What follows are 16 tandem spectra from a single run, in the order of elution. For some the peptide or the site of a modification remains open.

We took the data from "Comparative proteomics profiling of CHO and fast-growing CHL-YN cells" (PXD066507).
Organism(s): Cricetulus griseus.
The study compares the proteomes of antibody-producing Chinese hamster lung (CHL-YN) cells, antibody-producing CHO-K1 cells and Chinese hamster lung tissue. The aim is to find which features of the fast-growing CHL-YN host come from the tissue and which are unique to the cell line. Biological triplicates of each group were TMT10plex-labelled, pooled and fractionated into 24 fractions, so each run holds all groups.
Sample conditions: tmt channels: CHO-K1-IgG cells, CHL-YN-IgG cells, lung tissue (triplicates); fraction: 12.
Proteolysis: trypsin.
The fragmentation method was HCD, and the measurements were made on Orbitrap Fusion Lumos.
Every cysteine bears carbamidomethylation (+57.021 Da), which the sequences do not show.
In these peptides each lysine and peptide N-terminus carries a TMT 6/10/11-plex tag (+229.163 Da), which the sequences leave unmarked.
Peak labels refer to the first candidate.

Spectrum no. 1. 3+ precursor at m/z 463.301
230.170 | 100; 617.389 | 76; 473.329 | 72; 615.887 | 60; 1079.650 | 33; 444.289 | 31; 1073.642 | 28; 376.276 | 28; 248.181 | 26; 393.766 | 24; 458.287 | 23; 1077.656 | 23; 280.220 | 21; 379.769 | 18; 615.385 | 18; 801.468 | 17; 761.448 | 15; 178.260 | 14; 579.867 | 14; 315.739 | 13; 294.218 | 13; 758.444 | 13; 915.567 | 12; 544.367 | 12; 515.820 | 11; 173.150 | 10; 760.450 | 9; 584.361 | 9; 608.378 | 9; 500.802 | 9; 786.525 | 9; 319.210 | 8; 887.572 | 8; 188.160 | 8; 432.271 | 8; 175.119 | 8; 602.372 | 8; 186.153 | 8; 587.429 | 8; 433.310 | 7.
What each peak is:
- intact tag, 230.170
- b1++, 294.218
- y1, 376.276
- b4++, 393.766
- b5++, 458.287
- y2, 473.329
- y3-H2O, 584.361
- b1, 587.429
- y3, 602.372
- b4, 786.525
- y6, 801.468
- a5, 887.572
- b5, 915.567
Sequences that fit:
#1 KAAGEPK: 55%
#2 AKAGEPK: 20%
#3 other: 25%

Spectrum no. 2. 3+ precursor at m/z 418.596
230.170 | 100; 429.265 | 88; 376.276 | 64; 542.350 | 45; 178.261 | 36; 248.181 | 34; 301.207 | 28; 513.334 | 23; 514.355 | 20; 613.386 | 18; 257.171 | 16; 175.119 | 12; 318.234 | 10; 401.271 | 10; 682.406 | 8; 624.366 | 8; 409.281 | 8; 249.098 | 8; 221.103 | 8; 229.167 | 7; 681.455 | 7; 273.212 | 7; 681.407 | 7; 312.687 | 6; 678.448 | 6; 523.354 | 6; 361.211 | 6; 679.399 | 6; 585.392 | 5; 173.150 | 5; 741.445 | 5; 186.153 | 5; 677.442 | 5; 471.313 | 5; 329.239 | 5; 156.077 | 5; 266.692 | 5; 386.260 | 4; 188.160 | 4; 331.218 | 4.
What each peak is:
- intact tag, 230.170
- y2++, 257.171
- a1, 273.212
- b1, 301.207
- y3-NH3++, 312.687
- y1, 376.276
- a2, 401.271
- b2, 429.265
- y2, 513.334
- a3, 514.355
- b3, 542.350
- a4, 585.392
- b4, 613.386
- y3-NH3, 624.366
- b5, 741.445
Sequences that fit:
#1 AQLAQHK: 99%

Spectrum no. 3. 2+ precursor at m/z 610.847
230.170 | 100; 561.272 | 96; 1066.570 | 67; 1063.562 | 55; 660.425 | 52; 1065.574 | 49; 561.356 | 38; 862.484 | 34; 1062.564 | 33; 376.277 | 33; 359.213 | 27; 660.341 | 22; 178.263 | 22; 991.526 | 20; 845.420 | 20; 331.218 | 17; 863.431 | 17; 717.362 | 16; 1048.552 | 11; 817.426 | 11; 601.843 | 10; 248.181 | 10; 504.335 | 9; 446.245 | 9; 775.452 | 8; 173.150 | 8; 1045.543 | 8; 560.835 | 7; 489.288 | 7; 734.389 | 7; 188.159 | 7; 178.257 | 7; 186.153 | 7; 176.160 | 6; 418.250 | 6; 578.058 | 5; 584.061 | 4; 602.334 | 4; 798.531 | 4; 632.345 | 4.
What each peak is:
- intact tag, 230.170
- a1, 331.218
- b1, 359.213
- y1, 376.277
- a2, 418.250
- b2, 446.245
- y2, 504.335
- b3, 561.272
- y3, 561.356
- precursor-H2O++, 601.843
- precursor-NH3++, 602.334
- a4, 632.345
- b4, 660.341
- y4, 660.425
- b5, 717.362
- y5, 775.452
- a6, 817.426
- b6, 845.420
- y6, 862.484
Sequences that fit:
#1 ESDVGQK: 99%

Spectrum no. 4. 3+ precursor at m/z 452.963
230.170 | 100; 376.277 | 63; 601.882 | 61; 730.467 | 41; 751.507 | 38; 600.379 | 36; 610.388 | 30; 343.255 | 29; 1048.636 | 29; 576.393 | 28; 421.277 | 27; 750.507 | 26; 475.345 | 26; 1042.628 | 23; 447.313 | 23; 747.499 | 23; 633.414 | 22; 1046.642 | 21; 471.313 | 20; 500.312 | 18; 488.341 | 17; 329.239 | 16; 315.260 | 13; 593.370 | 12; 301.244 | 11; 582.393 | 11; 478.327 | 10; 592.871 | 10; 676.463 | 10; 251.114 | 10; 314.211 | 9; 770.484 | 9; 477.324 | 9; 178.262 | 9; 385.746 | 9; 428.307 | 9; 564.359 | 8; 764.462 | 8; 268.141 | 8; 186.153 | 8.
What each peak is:
- intact tag, 230.170
- b3++, 314.211
- a1, 315.260
- b1, 343.255
- y1, 376.277
- b2, 471.313
- y2, 475.345
- y3, 576.393
- b3-NH3, 610.388
- y4, 633.414
- y5, 730.467
- b5-NH3, 764.462
Sequences that fit:
#1 LQRPGTVK: 99%

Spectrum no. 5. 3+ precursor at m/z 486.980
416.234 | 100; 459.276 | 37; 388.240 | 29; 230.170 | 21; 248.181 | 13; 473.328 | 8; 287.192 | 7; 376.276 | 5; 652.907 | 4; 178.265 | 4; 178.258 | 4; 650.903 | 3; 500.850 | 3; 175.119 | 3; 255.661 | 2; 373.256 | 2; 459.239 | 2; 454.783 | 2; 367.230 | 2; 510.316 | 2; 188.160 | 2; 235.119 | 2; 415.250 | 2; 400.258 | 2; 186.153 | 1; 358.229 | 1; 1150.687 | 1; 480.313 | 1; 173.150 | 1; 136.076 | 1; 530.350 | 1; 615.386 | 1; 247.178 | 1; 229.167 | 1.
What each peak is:
- intact tag, 230.170
- y1, 376.276
- b2, 459.239
- y2, 473.328
- y5++, 500.850
Sequences that fit:
#1 NDGLKPK: 90%

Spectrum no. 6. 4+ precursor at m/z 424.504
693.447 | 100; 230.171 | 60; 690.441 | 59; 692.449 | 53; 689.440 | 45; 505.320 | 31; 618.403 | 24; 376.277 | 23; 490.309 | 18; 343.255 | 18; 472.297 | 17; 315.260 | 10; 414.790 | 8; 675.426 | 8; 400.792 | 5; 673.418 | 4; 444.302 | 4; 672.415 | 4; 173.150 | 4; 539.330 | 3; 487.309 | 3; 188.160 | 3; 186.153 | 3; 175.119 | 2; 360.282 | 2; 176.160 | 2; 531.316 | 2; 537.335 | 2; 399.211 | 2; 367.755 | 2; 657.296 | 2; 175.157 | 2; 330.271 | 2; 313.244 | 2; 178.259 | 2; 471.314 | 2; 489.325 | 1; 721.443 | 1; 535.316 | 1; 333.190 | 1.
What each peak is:
- y1, 175.119
- intact tag, 230.171
- a1, 315.260
- b1, 343.255
- y3, 399.211
- b3++, 414.790
- b2, 471.314
- y5, 657.296
Sequences that fit:
#1 LQKPLEESHR: 90%

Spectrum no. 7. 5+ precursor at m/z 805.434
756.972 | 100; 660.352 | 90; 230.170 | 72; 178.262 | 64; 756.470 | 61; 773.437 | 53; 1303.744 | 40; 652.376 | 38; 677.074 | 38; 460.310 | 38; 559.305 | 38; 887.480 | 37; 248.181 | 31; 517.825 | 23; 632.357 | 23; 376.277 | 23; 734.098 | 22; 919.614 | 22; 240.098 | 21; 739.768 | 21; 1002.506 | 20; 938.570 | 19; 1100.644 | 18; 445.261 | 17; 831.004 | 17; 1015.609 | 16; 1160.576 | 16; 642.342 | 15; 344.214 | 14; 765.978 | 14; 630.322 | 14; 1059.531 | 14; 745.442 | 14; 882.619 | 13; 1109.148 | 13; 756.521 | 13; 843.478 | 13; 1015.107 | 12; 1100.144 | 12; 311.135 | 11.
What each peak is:
- intact tag, 230.170
- b1, 344.214
- y1, 376.277
- b2, 445.261
- y3++, 460.310
- y4++, 517.825
- b3, 559.305
- a4, 632.357
- b4-H2O, 642.342
- y7++, 652.376
- b4, 660.352
- a5, 745.442
- b5, 773.437
- y8++, 831.004
- b6, 887.480
- y3, 919.614
- y12-H2O++, 1015.107
- y12-NH3++, 1015.609
- y7, 1303.744
Sequences that fit:
#1 NTNTINNGTQQQAQSM[Oxidation]TATIKPGDDWKK: 90%

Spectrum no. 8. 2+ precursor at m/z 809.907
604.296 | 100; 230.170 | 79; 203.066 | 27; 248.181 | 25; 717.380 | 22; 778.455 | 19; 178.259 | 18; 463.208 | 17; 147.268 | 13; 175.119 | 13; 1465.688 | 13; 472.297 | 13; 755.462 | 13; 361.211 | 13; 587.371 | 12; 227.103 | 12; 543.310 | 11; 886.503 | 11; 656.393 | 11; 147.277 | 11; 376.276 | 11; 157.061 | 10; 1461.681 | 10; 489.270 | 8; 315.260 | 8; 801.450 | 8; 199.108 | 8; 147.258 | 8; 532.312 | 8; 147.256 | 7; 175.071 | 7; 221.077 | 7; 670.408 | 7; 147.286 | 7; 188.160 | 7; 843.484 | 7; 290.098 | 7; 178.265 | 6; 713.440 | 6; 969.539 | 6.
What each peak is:
- y1, 175.119
- intact tag, 230.170
- a1, 315.260
- y3, 463.208
- b2, 472.297
- b4, 713.440
Sequences that fit:
#1 LELQEAQDQCR: 90%

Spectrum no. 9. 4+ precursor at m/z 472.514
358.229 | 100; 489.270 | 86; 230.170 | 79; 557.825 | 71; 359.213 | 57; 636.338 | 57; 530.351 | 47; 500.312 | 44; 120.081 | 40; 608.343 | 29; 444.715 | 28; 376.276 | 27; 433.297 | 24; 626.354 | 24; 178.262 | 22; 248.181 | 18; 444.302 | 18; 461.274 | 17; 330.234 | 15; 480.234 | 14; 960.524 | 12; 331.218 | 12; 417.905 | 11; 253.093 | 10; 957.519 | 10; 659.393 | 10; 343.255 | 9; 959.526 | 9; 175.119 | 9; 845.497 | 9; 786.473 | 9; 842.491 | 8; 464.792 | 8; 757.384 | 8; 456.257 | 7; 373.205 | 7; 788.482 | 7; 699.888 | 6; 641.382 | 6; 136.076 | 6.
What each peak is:
- imm F, 120.081
- intact tag, 230.170
- int. HD, 253.093
- a1, 330.234
- b1, 358.229
- y1, 376.276
- y9+++, 417.905
- y2, 433.297
- b5++, 444.715
- int. DALR, 456.257
- a2, 461.274
- y6++, 464.792
- b6++, 480.234
- b2, 489.270
- y7++, 500.312
- y3, 530.351
- y8++, 557.825
- a3, 608.343
- y9++, 626.354
- b3, 636.338
- y4-H2O, 641.382
- y4, 659.393
- y10++, 699.888
Sequences that fit:
#1 QMFHDALREPGK: 99%

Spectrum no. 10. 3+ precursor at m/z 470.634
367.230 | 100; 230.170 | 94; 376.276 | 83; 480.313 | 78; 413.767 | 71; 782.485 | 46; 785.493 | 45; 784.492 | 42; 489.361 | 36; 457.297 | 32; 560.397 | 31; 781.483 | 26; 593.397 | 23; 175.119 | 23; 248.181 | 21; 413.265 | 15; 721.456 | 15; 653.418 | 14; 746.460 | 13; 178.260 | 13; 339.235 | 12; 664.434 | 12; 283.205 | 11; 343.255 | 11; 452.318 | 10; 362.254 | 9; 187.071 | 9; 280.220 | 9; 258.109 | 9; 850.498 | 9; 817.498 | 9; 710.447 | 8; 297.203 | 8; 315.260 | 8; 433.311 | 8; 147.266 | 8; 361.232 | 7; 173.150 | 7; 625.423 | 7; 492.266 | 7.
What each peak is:
- int. GE, 187.071
- intact tag, 230.170
- int. AGE, 258.109
- b3++, 297.203
- a1, 339.235
- b5++, 361.232
- b1, 367.230
- y1, 376.276
- a2, 452.318
- b2, 480.313
- y2, 489.361
- y3, 560.397
- b3, 593.397
- b4, 664.434
- b5, 721.456
- y5, 746.460
- y6, 817.498
- b6, 850.498
Sequences that fit:
#1 HILAGEALK: 99%

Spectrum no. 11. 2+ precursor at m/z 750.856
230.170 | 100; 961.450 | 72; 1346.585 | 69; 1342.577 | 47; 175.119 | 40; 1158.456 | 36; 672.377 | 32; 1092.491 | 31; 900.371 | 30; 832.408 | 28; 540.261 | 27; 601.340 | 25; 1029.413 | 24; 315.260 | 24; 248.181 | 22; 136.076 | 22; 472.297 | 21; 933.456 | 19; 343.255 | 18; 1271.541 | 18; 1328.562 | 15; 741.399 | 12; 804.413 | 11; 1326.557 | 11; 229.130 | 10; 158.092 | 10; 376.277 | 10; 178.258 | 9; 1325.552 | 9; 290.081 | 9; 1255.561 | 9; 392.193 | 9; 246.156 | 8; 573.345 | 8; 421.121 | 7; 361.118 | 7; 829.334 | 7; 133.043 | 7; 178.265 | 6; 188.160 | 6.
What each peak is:
- imm C(cam), 133.043
- imm Y, 136.076
- y1-NH3, 158.092
- y1, 175.119
- y2-NH3, 229.130
- intact tag, 230.170
- y2, 246.156
- int. CE, 290.081
- a1, 315.260
- b1, 343.255
- int. EAC, 361.118
- y3-NH3, 392.193
- int. CEM, 421.121
- b2, 472.297
- y4, 540.261
- a3, 573.345
- b3, 601.340
- b4, 672.377
- a5, 804.413
- y6, 829.334
- b5, 832.408
- y7, 900.371
- a6, 933.456
- b6, 961.450
- y8, 1029.413
- b7, 1092.491
- y9, 1158.456
- b8, 1255.561
Sequences that fit:
#1 IEEACEMYAR: 99%

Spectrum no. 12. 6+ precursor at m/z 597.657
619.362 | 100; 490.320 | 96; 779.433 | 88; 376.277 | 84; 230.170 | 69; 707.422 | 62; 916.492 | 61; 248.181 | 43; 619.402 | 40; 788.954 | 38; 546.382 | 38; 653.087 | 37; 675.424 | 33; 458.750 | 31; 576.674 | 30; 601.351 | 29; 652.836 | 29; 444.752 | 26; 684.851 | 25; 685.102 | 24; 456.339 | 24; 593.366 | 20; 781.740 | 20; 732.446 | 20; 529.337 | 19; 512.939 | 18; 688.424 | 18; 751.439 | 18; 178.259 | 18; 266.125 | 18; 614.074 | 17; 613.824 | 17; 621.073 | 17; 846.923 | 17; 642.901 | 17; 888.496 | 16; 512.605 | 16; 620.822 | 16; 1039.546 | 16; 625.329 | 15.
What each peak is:
- intact tag, 230.170
- int. QH, 266.125
- y1, 376.277
- b2, 456.339
- b5++, 458.750
- y2, 490.320
- b11+++, 512.605
- b11+++ 13C, 512.939
- y3-H2O, 601.351
- y3, 619.362
- b3, 619.402
- y4, 732.446
- a4, 751.439
- b4, 779.433
- b18+++, 781.740
- a5, 888.496
- b5, 916.492
- b16++, 1039.546
Sequences that fit:
#1 LLYCHPPPGRDPVAFQHQHQQLLENK: 90%

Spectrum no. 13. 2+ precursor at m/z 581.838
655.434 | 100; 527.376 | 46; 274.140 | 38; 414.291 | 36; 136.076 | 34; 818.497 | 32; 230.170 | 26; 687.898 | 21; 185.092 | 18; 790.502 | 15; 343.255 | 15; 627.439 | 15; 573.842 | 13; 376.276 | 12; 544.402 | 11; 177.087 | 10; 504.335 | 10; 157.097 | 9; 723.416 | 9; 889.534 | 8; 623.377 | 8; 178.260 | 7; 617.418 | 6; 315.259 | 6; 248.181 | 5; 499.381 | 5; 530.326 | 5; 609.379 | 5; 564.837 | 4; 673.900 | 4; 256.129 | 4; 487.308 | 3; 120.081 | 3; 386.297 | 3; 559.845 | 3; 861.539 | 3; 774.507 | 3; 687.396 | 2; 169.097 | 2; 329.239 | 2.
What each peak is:
- imm Y, 136.076
- int. PS-CO, 157.097
- int. AP, 169.097
- y2, 177.087
- int. PS, 185.092
- intact tag, 230.170
- y3-H2O, 256.129
- y3, 274.140
- a1, 315.259
- b1, 343.255
- a2, 386.297
- b2, 414.291
- a3, 499.381
- b3, 527.376
- a4, 627.439
- b4, 655.434
- a5, 790.502
- b5, 818.497
- a6, 861.539
- b6, 889.534
Sequences that fit:
#1 LALQYAPSA: 99%

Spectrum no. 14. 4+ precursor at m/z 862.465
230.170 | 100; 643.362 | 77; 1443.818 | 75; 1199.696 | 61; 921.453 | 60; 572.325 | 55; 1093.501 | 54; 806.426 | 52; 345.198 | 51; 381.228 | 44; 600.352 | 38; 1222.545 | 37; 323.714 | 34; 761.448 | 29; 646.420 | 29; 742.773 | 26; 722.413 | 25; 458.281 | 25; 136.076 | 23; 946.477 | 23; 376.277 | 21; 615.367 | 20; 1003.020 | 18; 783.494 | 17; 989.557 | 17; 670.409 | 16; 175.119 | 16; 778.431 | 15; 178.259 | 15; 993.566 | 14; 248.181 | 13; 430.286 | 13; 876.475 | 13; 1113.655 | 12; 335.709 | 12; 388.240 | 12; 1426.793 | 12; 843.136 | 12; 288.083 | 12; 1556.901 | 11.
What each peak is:
- imm Y, 136.076
- y1, 175.119
- intact tag, 230.170
- y3++, 323.714
- b1, 345.198
- y4++, 381.228
- a2, 430.286
- b2, 458.281
- b3, 572.325
- y8++, 600.352
- a4, 615.367
- b4, 643.362
- y3, 646.420
- int. PTNK, 670.409
- y10++, 722.413
- y15+++, 742.773
- y4, 761.448
- a5, 778.431
- int. PTNKL, 783.494
- b5, 806.426
- y18+++, 843.136
- y5, 876.475
- y6, 989.557
- y15++, 1113.655
- y8, 1199.696
- y10-NH3, 1426.793
- y10, 1443.818
- y11, 1556.901
Sequences that fit:
#1 DINAYNGDEPTNKLPFPIIDDKNR: 99%

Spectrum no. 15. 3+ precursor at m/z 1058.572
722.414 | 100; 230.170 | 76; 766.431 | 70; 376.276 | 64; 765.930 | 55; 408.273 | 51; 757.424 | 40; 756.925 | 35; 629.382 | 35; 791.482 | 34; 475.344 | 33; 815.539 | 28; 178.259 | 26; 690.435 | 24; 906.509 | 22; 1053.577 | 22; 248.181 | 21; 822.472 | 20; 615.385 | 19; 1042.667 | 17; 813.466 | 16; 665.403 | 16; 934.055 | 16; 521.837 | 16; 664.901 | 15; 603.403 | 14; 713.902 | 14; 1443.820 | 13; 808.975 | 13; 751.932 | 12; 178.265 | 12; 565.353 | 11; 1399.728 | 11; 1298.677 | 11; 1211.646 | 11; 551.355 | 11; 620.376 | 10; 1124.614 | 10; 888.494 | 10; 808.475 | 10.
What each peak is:
- intact tag, 230.170
- y1, 376.276
- b3++, 408.273
- y2, 475.344
- b5++, 521.837
- b6++, 565.353
- y3, 603.403
- b7-H2O++, 620.376
- b7++, 629.382
- b8++, 664.901
- b8++ 13C, 665.403
- y4, 690.435
- b9-NH3++, 713.902
- b9++, 722.414
- b10-H2O++, 756.925
- b10-H2O++ 13C, 757.424
- b10++, 765.930
- b10++ 13C, 766.431
- y5, 791.482
- b11-H2O++, 813.466
- b3, 815.539
- b11++, 822.472
- y6-H2O, 888.494
- y6, 906.509
- b5, 1042.667
- y7, 1053.577
- y8, 1124.614
- y9, 1211.646
- y10, 1298.677
- y11, 1399.728
- b9, 1443.820
Sequences that fit:
#1 LKDLNSQADSLMTSSAFDTSQVK: 99%

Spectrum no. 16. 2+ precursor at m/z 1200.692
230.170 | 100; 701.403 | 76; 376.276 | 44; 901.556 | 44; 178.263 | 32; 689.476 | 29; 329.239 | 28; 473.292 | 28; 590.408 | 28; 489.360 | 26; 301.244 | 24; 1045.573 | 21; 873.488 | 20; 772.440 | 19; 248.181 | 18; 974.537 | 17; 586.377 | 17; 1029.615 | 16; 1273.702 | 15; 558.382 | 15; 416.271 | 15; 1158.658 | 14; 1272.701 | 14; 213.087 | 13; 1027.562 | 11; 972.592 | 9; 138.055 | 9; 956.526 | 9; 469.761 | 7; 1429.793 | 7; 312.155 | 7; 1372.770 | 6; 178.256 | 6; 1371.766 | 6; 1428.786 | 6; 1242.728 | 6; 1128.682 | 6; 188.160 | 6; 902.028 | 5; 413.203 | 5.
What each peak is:
- int. PD, 213.087
- intact tag, 230.170
- a1, 301.244
- int. PDV, 312.155
- b1, 329.239
- y1, 376.276
- int. PDVT, 413.203
- b2, 416.271
- b3, 473.292
- y2, 489.360
- a4, 558.382
- b4, 586.377
- y3, 590.408
- y4, 689.476
- b5, 701.403
- b6, 772.440
- b7, 873.488
- y6, 901.556
- b8-H2O, 956.526
- y7, 972.592
- b8, 974.537
- b9-H2O, 1027.562
- y8, 1029.615
- b9, 1045.573
- y9, 1128.682
- b10, 1158.658
- y10, 1242.728
- b11, 1272.701
- b11 13C, 1273.702
- b12, 1371.766
- b12 13C, 1372.770
- b13, 1428.786
- b13 13C, 1429.793
Sequences that fit:
#1 VSGIDATTALNVGAPDVTLK: 99%